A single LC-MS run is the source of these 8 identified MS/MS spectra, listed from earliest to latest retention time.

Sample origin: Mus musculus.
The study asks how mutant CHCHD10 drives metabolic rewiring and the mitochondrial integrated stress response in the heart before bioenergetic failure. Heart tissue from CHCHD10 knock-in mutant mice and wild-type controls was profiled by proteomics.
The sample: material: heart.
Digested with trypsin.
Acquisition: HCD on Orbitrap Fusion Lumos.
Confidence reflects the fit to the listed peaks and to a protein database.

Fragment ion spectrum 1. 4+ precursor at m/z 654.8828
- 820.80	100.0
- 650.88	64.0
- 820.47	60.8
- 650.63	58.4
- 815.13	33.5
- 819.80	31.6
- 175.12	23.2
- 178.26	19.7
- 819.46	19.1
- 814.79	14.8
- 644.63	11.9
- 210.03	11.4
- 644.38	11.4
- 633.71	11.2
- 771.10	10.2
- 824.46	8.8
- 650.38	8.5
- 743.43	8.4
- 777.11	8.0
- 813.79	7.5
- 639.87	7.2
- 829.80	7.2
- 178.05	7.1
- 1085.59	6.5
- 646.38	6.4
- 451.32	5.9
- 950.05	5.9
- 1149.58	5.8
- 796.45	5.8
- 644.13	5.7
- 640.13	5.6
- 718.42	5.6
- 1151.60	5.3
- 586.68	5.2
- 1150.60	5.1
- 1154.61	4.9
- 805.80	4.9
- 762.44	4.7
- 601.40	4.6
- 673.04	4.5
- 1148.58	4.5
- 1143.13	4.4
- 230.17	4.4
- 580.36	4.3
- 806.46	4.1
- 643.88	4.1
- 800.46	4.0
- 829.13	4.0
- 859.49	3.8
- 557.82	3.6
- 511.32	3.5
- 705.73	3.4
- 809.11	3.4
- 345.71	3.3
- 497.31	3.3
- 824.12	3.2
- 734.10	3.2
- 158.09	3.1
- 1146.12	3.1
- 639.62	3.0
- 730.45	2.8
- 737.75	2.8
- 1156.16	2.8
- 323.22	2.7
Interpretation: [TMTpro]-QREPQK[TMTpro]RPEEEVLTLR
Probability: 0.99
Formula: C101[13C]14H196N30[15N]4O34; From protein: Eukaryotic translation initiation factor 5B (Eif5b, Q05D44); Taxon: Mus musculus; Precursor neutral mass: 2615.502 Da; Residues whose order the peaks leave open: Q1-E3, P4-R7, P8-E9
Labelled peaks: y1-NH3 at 158.09, y1 at 175.12, b7^3 at 511.32, b9^3 at 586.68, y5 at 601.40, y13^3 at 633.71, prec-H2O^4 at 650.38, prec-NH3^4 at 650.63, prec-NH3^4 13C at 650.88, b12^3 at 705.73, b3 at 718.42, y6 at 730.45, b13^3 at 743.43, b14^3 at 777.11, b15^3 at 814.79, b15^3 13C at 815.13, y7 at 859.49, y13^2 at 950.05, y9 at 1085.59, b14-H2O^2 at 1156.16

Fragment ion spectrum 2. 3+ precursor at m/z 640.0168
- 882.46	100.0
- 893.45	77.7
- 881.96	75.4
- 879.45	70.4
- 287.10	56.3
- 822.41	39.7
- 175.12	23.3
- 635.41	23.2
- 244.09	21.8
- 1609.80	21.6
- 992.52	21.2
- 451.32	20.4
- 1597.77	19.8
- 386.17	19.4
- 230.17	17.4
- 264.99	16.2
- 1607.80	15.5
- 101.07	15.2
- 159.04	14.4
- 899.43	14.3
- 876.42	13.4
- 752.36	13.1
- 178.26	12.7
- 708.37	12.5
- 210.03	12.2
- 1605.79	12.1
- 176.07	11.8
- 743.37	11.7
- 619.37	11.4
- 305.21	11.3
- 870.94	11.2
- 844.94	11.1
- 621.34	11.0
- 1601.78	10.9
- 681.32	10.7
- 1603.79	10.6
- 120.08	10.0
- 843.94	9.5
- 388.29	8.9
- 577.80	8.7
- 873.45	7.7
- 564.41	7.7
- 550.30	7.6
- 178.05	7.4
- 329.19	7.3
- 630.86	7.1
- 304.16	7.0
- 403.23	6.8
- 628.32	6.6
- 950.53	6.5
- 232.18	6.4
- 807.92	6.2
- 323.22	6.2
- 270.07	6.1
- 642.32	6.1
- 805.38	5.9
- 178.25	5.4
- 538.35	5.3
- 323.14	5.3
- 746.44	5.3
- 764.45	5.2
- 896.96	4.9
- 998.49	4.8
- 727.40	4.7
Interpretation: [TMTpro]-C[Carbamidomethyl]SEAFVREPSK[TMTpro]
Probability: 0.90
Formula: C71[13C]14H138N18[15N]4O25S; From protein: Carnitine O-palmitoyltransferase 2, mitochondrial (Cpt2, P52825); Taxon: Mus musculus; Precursor neutral mass: 1917.029 Da; Residues whose order the peaks leave open: S2-E3
Labelled peaks: immonium F at 120.08, tag ion at 305.21, y1 at 451.32, y2 at 538.35, b7^2 at 577.80, y8^2 at 619.37, y3 at 635.41, b8^2 at 642.32, b3 at 681.32, y10^2 at 727.40, y4-H2O at 746.44, b4 at 752.36, y4 at 764.45, b5 at 899.43, b6 at 998.49

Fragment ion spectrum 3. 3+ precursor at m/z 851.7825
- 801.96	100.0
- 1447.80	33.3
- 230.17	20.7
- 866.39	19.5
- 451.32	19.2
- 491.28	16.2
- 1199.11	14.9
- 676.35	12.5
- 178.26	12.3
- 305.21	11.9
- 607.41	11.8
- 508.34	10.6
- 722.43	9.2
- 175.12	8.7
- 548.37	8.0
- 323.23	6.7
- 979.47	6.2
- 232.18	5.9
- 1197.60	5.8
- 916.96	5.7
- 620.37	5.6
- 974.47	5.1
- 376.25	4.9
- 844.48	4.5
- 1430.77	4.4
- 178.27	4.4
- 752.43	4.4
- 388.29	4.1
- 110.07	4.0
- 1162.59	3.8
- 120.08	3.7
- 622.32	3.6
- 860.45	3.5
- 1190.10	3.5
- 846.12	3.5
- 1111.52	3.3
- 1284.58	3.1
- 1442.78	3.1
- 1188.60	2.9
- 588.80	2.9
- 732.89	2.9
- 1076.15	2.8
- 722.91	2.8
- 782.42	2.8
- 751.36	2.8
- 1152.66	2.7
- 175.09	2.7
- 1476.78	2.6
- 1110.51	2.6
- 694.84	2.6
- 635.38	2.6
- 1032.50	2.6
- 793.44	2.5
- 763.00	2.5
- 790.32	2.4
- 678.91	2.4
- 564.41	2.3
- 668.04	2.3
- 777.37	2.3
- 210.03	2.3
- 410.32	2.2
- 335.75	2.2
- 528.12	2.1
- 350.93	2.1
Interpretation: [TMTpro]-ADMEDLMSSK[TMTpro]DDVGK[TMTpro]
Probability: 0.99
Formula: C89[13C]21H184N20[15N]6O37S2; From protein: Myosin-10 (Myh10, Q61879); Taxon: Mus musculus; Precursor neutral mass: 2552.326 Da; Residues whose order the peaks leave open: K10-D11
Labelled peaks: tag ion at 305.21, b1 at 376.25, y1 at 451.32, b2 at 491.28, y2 at 508.34, y3 at 607.41, b3 at 622.32, y6^2 at 635.38, y7^2 at 678.91, y4 at 722.43, b4 at 751.36, y10^2 at 844.48, prec-NH3^3 at 846.12, b5 at 866.39, b6 at 979.47, b7 at 1110.51, b7 13C at 1111.52, b9 at 1284.58

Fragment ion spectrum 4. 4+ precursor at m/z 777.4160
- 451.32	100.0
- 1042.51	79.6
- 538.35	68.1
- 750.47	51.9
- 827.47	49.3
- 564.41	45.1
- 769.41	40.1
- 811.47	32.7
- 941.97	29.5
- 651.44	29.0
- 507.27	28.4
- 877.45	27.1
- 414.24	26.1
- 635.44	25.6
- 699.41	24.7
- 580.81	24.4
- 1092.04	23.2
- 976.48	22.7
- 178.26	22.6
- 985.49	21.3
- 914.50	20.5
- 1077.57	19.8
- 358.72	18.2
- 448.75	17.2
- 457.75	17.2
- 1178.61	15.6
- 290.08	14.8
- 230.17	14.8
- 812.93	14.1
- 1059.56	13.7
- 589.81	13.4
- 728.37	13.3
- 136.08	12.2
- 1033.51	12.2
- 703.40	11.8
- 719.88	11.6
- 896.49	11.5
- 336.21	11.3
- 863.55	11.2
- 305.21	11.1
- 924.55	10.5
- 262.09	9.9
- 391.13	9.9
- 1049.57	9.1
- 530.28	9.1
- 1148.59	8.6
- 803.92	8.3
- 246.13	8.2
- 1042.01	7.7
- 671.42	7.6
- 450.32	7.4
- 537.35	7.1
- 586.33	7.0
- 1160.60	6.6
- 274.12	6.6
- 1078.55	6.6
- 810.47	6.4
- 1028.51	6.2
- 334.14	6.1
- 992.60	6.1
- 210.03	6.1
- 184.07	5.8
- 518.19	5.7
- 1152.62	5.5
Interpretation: [TMTpro]-SDPVVSYRETVSEESNVLC[Carbamidomethyl]LSK[TMTpro]
Probability: 0.99
Formula: C121[13C]14H222N30[15N]4O46S; From protein: Elongation factor 2 (Eef2, P58252); Taxon: Mus musculus; Precursor neutral mass: 3105.635 Da; Residues whose order the peaks leave open: S1-D2, P3-V4, V5-T10
Labelled peaks: immonium Y at 136.08, int. LC[Carbamidomethyl]-CO at 246.13, int. LC[Carbamidomethyl] at 274.12, tag ion at 305.21, y1 at 451.32, b2 at 507.27, y2 at 538.35, y3 at 651.44, b4 at 703.40, b10^2 at 719.88, b11^2 at 769.41, b12-H2O^2 at 803.92, y4 at 811.47, b12^2 at 812.93, b13^2 at 877.45, y5 at 924.55, b14^2 at 941.97, b15-H2O^2 at 976.48, b15^2 at 985.49, b16-H2O^2 at 1033.51, b16^2 at 1042.51, b17^2 at 1092.04, b18^2 at 1148.59

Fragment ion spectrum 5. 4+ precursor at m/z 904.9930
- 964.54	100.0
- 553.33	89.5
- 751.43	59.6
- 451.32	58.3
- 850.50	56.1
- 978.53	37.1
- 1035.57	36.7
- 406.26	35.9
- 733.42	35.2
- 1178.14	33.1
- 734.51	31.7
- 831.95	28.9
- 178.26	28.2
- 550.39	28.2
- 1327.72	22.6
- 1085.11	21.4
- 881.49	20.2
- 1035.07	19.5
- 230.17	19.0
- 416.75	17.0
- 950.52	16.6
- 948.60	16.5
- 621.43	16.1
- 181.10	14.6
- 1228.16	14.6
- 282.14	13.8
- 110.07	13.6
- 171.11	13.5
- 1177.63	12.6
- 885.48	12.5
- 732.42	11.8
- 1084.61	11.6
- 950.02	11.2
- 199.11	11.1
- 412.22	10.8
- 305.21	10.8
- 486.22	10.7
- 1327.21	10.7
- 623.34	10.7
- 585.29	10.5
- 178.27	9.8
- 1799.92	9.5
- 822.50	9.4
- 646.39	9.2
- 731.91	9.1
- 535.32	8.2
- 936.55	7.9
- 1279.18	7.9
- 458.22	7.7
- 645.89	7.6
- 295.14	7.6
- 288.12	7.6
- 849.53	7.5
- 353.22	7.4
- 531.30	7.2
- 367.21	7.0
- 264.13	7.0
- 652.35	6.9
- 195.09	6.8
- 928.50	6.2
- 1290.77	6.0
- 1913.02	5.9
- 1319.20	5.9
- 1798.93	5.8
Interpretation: [TMTpro]-TFPTVNPTTGEVIGHVAEGDRADVDLAVK[TMTpro]
Probability: 0.99
Formula: C147[13C]14H260N38[15N]4O51; From protein: Aldehyde dehydrogenase X, mitochondrial (Aldh1b1, Q9CZS1); Taxon: Mus musculus; Precursor neutral mass: 3615.943 Da; Residues whose order the peaks leave open: P3-T4, P7-T8, G10-E11, A17-E18, G19-D20, R21-D23
Labelled peaks: immonium H at 110.07, int. IG at 171.11, int. PT-H2O at 181.10, int. GH at 195.09, int. PT at 199.11, int. TGE at 288.12, tag ion at 305.21, b1 at 406.26, int. PTVN at 412.22, y1 at 451.32, int. PTTGE at 486.22, b2-H2O at 535.32, y2 at 550.39, b2 at 553.33, int. PTTGEV at 585.29, y3 at 621.43, y9^2 at 645.89, y9^2 13C at 646.39, y11^2 at 731.91, y11^2 13C at 732.42, b4-H2O at 733.42, y4 at 734.51, b4 at 751.43, a5 at 822.50, y13^2 at 831.95, y5 at 849.53, b5 at 850.50, y14^2 at 881.49, b15^2 at 928.50, a6 at 936.55, y6 at 948.60, y15^2 at 950.02, y15^2 13C at 950.52, b6 at 964.54, y16^2 at 978.53, y17^2 at 1035.07, y17^2 13C at 1035.57, y18^2 at 1084.61, y18^2 13C at 1085.11, y20^2 at 1177.63, y20^2 13C at 1178.14, y21^2 at 1228.16, y9 at 1290.77, y23^2 at 1327.21, y23^2 13C at 1327.72

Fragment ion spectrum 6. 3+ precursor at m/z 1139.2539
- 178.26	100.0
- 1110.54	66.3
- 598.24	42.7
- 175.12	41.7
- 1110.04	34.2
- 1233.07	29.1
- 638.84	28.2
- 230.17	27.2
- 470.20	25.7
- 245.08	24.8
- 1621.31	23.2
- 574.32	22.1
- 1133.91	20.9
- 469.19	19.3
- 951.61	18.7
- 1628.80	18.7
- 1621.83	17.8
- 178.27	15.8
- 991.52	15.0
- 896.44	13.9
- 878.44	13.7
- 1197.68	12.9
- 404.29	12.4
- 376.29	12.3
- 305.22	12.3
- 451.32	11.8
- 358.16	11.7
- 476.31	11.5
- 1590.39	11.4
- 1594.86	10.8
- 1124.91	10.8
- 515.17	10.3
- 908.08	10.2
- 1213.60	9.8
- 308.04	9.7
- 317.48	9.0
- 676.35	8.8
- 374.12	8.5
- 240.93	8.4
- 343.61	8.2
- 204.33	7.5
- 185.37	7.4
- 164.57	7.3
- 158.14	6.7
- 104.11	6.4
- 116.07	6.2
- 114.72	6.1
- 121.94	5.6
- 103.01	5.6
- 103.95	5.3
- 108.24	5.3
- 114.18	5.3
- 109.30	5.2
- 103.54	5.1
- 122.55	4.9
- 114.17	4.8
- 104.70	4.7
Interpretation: [TMTpro]-VK[TMTpro]DMDLWEQQEEERITTMQLER
Probability: 0.90
Formula: C134[13C]14H241N35[15N]4O48S2; From protein: Eukaryotic translation initiation factor 3 subunit A (Eif3a, P23116); Taxon: Mus musculus; Precursor neutral mass: 3414.740 Da; Residues whose order the peaks leave open: K2-D3, M4-D5, L6-E12, M18-E21
Labelled peaks: y1 at 175.12, tag ion at 305.22, a1 at 376.29, b1 at 404.29, b3^2 at 476.31, y9^2 at 574.32, y10^2 at 638.84, y5 at 676.35, y7 at 878.44, b3 at 951.61, y8 at 991.52, y17^2 at 1110.04, y17^2 13C at 1110.54, b5 at 1197.68, y19^2 at 1233.07, b21^2 at 1621.31

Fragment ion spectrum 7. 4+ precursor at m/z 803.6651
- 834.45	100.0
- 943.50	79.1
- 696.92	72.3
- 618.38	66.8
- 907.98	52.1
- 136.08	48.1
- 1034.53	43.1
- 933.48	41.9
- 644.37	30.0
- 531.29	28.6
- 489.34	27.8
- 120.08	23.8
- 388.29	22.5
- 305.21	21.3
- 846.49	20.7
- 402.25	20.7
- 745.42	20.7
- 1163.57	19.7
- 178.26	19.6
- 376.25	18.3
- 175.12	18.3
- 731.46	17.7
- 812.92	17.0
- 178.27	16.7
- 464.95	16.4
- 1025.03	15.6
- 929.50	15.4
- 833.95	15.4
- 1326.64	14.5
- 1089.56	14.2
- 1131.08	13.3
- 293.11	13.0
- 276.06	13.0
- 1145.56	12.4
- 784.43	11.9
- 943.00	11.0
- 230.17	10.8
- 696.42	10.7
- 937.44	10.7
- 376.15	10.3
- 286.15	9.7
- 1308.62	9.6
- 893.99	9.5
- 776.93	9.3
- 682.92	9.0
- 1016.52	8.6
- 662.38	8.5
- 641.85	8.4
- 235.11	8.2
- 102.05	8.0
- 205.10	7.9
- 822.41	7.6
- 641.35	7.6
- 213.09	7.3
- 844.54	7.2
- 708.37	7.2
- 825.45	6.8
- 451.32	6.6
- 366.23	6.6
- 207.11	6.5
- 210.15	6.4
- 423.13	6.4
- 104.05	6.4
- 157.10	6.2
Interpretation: [TMTpro]-AIEIDNK[TMTpro]C[Carbamidomethyl]DFAYETMGTIEVQR
Probability: 0.99
Formula: C127[13C]14H225N31[15N]4O45S2; Precursor neutral mass: 3210.631 Da; Residues whose order the peaks leave open: N6-K7, M15-G16, V20-Q21
Labelled peaks: immonium E at 102.05, immonium M at 104.05, immonium F at 120.08, immonium Y at 136.08, y1 at 175.12, int. AY-CO at 207.11, int. AY at 235.11, int. C[Carbamidomethyl]D at 276.06, y2-NH3 at 286.15, int. YE at 293.11, tag ion at 305.21, b1 at 376.25, y3 at 402.25, int. C[Carbamidomethyl]DF at 423.13, b2 at 489.34, y4 at 531.29, b3 at 618.38, y5 at 644.37, int. DNK[TMTpro] at 662.38, b7^2 at 696.92, int. K[TMTpro]C[Carbamidomethyl]D at 708.37, b4 at 731.46, y6 at 745.42, b8^2 at 776.93, y7-H2O at 784.43, int. DNK[TMTpro]C[Carbamidomethyl] at 822.41, b9-H2O^2 at 825.45, b9^2 at 834.45, b5 at 846.49, b10^2 at 907.98, y8 at 933.48, b11^2 at 943.50, y9-H2O at 1016.52, b12^2 at 1025.03, y9 at 1034.53, b13^2 at 1089.56, b14-H2O^2 at 1131.08, y10-H2O at 1145.56, y10 at 1163.57, y11-H2O at 1308.62, y11 at 1326.64

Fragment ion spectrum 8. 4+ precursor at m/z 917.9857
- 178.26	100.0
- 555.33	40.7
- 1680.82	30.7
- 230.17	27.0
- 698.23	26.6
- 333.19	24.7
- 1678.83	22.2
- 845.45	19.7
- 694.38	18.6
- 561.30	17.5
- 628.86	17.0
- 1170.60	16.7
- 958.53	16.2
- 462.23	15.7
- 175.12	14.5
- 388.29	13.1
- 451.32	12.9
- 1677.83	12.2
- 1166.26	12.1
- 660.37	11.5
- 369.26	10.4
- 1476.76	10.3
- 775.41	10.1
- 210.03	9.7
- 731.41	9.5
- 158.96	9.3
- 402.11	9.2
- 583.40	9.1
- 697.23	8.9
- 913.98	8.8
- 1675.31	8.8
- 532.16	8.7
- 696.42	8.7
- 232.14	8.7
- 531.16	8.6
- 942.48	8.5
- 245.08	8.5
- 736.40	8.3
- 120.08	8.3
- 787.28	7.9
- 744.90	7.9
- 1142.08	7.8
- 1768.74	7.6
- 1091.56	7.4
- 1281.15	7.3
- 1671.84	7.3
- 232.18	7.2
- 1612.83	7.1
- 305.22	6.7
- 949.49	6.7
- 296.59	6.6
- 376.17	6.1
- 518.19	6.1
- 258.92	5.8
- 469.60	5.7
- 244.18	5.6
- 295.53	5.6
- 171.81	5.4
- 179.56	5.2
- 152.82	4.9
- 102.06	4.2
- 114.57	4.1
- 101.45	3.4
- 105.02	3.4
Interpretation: [TMTpro]-K[TMTpro]QEDFMTTMDANEEK[TMTpro]INAVVETGR
Probability: 0.99
Formula: C138[13C]21H261N35[15N]6O52S2; From protein: Spectrin beta chain, non-erythrocytic 1 (Sptbn1, Q62261); Taxon: Mus musculus; Precursor neutral mass: 3667.914 Da; Residues whose order the peaks leave open: Q2-D4, T8-K15
Labelled peaks: immonium E at 102.06, immonium F at 120.08, y1 at 175.12, y2 at 232.14, tag ion at 305.22, y3 at 333.19, b1^2 at 369.26, y4 at 462.23, b4^2 at 555.33, y5 at 561.30, b5^2 at 628.86, y6 at 660.37, b6^2 at 694.38, y7 at 731.41, b7^2 at 744.90, y8 at 845.45, y9 at 958.53